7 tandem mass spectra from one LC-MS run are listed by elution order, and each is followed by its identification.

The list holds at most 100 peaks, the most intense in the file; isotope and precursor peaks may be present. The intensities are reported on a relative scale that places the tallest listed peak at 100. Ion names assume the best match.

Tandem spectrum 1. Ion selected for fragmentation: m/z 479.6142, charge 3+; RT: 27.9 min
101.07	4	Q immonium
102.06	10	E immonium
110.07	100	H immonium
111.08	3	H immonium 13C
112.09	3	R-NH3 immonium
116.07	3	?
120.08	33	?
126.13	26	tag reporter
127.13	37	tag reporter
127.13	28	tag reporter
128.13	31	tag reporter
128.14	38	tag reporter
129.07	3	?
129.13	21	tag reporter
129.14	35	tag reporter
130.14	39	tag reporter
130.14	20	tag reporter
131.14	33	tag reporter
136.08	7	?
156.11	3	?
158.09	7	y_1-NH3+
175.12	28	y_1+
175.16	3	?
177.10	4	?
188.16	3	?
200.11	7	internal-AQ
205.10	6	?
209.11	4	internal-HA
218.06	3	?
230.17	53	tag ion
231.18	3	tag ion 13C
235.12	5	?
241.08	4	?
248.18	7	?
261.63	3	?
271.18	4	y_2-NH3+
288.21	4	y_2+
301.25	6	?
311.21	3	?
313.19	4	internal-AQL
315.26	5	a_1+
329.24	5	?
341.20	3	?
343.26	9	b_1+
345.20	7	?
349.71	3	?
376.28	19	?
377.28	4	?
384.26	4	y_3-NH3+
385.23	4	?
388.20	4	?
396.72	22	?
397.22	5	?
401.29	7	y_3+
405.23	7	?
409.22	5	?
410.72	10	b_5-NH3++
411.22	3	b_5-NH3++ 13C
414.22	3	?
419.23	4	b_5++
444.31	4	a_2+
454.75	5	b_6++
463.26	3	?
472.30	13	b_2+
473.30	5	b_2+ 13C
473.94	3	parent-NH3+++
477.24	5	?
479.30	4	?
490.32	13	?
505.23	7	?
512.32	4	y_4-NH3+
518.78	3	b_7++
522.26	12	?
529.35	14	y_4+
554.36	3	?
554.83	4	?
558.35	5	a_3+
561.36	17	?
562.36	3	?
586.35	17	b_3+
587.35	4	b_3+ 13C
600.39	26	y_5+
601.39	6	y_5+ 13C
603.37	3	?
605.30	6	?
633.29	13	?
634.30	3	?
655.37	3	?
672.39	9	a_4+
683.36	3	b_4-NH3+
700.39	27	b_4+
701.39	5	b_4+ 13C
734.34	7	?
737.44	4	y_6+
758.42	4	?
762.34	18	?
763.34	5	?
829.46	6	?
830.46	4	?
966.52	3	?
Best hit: (tmt)-LENNHAQLLR - near certain

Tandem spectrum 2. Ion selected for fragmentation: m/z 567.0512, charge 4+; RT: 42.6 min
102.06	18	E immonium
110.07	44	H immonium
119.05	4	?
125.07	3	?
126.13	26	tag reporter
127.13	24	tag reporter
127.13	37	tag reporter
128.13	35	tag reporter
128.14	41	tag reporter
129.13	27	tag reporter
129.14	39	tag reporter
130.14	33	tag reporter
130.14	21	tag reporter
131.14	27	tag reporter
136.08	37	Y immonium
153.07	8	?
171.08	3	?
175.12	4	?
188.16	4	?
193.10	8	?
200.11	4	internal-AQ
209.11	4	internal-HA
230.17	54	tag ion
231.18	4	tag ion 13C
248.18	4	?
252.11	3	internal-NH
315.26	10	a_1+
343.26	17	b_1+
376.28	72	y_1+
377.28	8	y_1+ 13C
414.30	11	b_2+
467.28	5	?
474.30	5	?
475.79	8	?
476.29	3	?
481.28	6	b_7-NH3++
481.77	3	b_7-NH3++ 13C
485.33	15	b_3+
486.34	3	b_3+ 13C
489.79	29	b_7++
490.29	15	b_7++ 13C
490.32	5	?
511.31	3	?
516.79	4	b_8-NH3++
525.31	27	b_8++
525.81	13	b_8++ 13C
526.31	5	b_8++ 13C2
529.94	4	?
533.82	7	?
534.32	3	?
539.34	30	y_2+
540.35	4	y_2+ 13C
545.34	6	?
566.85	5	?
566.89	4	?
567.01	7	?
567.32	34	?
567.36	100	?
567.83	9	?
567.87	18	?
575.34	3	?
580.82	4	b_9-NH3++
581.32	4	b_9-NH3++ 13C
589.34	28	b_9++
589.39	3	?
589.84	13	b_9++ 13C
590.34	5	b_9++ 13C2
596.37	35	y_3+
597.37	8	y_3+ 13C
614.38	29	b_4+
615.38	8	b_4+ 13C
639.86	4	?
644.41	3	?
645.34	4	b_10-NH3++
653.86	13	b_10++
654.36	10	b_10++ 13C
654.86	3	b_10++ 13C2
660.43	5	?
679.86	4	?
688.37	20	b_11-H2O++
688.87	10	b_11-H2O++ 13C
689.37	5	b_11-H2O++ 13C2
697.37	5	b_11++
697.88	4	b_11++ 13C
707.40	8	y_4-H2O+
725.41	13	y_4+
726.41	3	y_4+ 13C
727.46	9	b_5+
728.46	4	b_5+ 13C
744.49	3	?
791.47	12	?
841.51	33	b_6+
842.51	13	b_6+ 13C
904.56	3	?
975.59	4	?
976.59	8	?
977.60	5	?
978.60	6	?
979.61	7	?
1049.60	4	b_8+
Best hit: (tmt)-LAAELNHAQESM(ox)EGYK(tmt) - near certain

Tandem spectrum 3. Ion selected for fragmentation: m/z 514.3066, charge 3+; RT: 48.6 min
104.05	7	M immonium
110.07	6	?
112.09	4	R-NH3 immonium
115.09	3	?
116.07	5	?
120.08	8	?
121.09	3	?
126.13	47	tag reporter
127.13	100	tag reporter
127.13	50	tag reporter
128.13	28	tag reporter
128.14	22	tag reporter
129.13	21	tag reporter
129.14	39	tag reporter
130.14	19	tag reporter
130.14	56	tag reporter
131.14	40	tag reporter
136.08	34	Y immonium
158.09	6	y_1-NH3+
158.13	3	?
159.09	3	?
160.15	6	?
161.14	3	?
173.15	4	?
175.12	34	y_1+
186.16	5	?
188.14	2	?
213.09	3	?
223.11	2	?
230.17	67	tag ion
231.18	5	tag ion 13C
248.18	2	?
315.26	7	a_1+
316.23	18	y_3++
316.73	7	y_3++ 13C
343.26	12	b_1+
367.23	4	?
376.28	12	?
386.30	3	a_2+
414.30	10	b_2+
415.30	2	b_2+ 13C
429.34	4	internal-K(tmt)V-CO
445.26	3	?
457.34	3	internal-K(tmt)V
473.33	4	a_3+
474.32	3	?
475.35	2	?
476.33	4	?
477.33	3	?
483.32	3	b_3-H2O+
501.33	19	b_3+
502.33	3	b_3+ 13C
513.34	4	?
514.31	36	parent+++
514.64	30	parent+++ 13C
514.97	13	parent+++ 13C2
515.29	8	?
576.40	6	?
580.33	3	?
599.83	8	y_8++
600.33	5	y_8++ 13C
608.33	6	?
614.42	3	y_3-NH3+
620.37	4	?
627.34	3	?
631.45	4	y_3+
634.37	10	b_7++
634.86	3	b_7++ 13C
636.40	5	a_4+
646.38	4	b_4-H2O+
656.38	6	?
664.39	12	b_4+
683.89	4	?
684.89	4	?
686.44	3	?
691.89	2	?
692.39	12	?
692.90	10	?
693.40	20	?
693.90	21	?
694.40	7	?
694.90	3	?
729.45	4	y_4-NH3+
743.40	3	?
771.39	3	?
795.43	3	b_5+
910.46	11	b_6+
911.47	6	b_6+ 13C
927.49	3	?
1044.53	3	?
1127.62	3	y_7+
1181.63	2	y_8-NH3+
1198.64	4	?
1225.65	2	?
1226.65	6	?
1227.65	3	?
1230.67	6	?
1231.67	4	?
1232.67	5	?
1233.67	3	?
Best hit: (tmt)-LASYMDK(tmt)VR - near certain

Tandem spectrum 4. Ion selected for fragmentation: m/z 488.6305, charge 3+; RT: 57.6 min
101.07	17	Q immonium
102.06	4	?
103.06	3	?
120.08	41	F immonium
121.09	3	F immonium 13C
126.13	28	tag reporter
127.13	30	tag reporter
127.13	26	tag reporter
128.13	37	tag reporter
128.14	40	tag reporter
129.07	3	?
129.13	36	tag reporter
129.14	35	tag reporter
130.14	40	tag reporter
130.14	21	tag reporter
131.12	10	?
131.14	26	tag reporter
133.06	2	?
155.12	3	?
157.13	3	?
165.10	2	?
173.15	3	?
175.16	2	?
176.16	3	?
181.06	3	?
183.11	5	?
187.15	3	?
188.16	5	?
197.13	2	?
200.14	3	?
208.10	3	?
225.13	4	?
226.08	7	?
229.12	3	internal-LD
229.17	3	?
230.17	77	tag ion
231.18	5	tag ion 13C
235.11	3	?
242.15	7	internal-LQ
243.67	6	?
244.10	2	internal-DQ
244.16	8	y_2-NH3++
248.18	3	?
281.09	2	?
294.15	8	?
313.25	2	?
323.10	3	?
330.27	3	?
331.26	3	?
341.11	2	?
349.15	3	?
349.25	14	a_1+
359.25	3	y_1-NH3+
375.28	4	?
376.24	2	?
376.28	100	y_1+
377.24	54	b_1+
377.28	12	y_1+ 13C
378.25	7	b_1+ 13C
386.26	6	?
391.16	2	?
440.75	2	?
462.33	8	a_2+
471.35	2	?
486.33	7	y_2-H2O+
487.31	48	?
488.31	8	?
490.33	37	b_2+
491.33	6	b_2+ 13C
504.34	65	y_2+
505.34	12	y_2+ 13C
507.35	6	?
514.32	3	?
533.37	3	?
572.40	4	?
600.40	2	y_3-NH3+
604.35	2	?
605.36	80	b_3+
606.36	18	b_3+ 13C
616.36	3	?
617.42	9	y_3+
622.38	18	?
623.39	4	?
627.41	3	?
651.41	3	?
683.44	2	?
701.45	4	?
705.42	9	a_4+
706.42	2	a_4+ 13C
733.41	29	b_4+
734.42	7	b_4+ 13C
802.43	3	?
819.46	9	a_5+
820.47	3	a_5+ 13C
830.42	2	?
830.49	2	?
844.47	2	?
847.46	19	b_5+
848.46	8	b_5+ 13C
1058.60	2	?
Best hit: (tmt)-FLDQNLQK(tmt) - near certain

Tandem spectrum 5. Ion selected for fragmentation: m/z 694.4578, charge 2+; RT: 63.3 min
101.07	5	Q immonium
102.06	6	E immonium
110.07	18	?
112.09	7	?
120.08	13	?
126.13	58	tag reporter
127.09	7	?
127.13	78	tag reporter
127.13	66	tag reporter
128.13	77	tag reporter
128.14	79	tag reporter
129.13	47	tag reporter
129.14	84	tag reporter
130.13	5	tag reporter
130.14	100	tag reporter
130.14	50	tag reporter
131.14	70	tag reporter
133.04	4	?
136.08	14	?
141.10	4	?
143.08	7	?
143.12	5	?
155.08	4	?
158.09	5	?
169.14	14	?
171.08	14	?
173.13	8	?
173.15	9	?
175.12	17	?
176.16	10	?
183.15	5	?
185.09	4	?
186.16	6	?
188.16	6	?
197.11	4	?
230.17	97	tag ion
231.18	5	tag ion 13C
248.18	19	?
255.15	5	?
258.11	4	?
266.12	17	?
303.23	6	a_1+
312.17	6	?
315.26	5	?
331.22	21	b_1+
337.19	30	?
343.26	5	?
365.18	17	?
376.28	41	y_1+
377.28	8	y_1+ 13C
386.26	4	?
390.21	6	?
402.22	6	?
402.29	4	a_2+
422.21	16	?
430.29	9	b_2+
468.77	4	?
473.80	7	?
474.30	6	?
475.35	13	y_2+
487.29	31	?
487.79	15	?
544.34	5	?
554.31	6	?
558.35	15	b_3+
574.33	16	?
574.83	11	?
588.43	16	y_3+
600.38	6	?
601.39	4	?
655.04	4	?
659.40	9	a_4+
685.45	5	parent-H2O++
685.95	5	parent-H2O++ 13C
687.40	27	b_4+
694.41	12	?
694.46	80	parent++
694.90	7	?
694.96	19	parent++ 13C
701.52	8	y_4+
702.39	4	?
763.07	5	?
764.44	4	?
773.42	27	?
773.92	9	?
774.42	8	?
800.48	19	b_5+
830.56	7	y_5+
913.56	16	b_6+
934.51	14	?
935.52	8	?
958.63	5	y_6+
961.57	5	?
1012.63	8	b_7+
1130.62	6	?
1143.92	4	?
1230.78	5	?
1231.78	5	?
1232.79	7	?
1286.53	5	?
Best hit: (tmt)-TVQELLVK(tmt) - near certain

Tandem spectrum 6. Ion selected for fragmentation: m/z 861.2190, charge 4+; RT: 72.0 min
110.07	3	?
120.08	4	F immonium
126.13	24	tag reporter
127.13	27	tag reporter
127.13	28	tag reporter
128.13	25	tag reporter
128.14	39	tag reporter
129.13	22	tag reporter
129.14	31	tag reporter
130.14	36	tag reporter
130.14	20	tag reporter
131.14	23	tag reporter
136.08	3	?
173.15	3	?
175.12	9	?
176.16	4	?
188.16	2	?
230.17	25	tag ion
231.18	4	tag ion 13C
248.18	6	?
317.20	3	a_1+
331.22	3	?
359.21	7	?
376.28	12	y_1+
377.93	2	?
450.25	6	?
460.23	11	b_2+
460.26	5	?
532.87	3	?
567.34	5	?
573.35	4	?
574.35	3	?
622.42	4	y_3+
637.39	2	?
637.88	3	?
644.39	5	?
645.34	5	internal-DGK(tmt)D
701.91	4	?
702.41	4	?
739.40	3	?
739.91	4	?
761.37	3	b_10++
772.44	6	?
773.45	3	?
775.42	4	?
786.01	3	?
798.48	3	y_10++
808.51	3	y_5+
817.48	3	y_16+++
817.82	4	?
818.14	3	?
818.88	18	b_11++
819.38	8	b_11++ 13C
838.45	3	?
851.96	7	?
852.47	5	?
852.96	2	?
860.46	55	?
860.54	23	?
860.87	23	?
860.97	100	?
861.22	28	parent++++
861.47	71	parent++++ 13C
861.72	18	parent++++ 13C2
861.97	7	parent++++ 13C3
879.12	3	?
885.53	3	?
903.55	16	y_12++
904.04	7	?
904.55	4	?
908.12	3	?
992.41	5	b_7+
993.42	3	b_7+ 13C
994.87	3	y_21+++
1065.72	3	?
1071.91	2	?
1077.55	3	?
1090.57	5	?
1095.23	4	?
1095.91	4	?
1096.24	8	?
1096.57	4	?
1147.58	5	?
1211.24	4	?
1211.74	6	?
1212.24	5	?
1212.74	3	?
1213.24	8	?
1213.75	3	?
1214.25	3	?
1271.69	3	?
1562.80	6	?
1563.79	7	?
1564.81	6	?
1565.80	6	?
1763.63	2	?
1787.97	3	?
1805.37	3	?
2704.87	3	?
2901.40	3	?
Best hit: (tmt)-DDWSGSDGK(tmt)DDPIEVSK(tmt)DSVFVK(tmt) - very likely
Likely co-fragmented peptide: (tmt)-ETLAQLQQEFQR, charge 2, m/z 860.48; its peaks: y_1+ = 175.12, y_3+ = 450.25, b_2+ = 460.26, b_3+ = 573.35, b_4+ = 644.39, b_5+ = 772.44, b_6+ = 885.53

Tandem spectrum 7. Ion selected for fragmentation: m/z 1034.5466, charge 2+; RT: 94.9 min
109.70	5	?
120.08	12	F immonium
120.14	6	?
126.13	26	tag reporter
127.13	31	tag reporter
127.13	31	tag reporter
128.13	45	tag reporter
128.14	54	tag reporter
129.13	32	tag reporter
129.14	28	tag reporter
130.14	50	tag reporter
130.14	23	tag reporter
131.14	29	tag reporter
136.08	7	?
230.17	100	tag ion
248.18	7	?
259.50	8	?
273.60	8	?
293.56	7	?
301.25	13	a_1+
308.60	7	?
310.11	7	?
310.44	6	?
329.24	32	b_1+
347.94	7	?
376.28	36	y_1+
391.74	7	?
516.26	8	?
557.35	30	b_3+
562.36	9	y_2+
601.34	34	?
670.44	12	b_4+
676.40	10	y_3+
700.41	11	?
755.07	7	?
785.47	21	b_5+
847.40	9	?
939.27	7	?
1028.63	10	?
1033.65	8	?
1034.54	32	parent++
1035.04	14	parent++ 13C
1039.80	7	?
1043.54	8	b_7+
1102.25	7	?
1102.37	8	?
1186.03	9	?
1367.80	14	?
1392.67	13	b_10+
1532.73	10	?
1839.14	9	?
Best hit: (tmt)-VIDLDEEFSDNWK(tmt) - near certain

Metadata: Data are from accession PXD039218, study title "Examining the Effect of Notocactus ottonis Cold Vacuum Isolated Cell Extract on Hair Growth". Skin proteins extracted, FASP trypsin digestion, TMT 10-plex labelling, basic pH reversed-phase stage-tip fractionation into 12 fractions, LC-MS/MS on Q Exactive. Recorded for this sample: organism: Mus musculus; material: skin; treatment: vehicle (propylene glycol, ethanol, water); time: 1 week; fraction: 4. Proteolysis was carried out with trypsin. MS/MS on Q Exactive, fragmentation by HCD.